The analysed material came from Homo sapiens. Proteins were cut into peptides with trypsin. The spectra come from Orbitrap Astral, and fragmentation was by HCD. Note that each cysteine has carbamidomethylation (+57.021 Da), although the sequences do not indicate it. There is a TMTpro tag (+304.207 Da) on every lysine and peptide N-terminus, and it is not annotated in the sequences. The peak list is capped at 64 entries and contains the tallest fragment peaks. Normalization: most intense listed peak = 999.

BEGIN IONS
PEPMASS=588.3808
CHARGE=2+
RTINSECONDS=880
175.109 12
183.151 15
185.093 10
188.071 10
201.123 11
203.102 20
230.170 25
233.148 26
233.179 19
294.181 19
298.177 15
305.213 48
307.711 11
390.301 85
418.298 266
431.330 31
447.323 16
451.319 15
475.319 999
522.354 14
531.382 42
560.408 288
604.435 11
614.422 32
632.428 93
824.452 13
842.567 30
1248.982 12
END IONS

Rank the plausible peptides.
LLTPITTL
Certainty: almost certain

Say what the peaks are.
y2	233.148
b1	418.298
b2	531.382
b3	632.428
b5	842.567
b3-H2O	614.422
a1	390.301
a3	604.435
whole tag	305.213